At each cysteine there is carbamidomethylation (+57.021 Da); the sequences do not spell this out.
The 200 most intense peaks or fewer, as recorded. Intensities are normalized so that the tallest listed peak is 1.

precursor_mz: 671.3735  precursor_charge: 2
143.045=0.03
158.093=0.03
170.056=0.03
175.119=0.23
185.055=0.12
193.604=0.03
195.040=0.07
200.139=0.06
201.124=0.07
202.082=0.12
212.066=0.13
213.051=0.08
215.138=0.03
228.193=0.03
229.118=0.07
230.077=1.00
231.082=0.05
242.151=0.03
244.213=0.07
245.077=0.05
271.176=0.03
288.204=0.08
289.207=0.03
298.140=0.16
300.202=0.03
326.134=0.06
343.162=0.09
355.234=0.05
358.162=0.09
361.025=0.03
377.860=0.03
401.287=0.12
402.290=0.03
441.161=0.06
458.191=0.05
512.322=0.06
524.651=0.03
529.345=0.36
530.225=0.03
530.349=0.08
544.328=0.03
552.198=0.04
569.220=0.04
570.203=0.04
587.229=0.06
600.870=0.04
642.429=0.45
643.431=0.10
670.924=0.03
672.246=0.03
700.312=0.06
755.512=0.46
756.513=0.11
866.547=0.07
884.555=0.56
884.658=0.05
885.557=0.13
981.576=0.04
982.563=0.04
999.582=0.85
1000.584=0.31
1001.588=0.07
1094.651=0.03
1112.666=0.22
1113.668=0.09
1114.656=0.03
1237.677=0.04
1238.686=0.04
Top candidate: DNLDELIQLIR
Posterior probability: 0.99
Formula: C58H100N16O20
Calculated mass: 1340.7300 Da
Precursor error: +1.8 ppm
Matched intensity: 86%
From protein: DUF2428 domain-containing protein (EHI_014140, C4LXQ2)
Protein positions: 149-159
Organism: Entamoeba histolytica
Measured neutral mass: 1340.732 Da
Stretches of unproven order: D1-N2
Peak labels: y(1)-NH3 at 158.093, y(1) at 175.119, internal LD-CO at 201.124, a(2) at 202.082, b(2)-H2O at 212.066, b(2)-NH3 at 213.051, internal LD at 229.118, b(2) at 230.077, b(2) 13C at 231.082, internal IQ at 242.151, internal DE at 245.077, y(2)-NH3 at 271.176, y(2) at 288.204, y(2) 13C at 289.207, b(3)-NH3 at 326.134, b(3) at 343.162, internal LIQ at 355.234, internal LDE at 358.162, y(3) at 401.287, y(3) 13C at 402.290, b(4)-NH3 at 441.161, b(4) at 458.191, y(4)-NH3 at 512.322, y(4) at 529.345, y(4) 13C at 530.349, b(5)-H2O at 569.220, b(5)-NH3 at 570.203, b(5) at 587.229, y(5) at 642.429, y(5) 13C at 643.431, b(6) at 700.312, y(6) at 755.512, y(6) 13C at 756.513, y(7)-H2O at 866.547, y(7) at 884.555, y(7) 13C at 885.557, y(8)-H2O at 981.576, y(8)-NH3 at 982.563, y(8) at 999.582, y(8) 13C at 1000.584, y(8) 13C2 at 1001.588, y(9)-H2O at 1094.651, y(9) at 1112.666, y(9) 13C at 1113.668

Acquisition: Sample origin: Entamoeba histolytica HM-1:IMSS. DSP crosslinking, anti-HA agarose immunoprecipitation, HA-peptide elution; SP3 cleanup, reduction/alkylation, on-bead trypsin digestion; nanoLC C18 reverse-phase, Orbitrap Fusion Lumos DDA with HCD; Mascot/Scaffold search. Conditions of this sample: strain: HM-1:IMSS; material: trophozoites; genotype: HA-EhRacM overexpression; treatment: DSP crosslinking; medium: BIS medium; extract: anti-HA co-immunoprecipitation eluate. Peptides were produced with trypsin as the protease. The instrument was Orbitrap Fusion Lumos.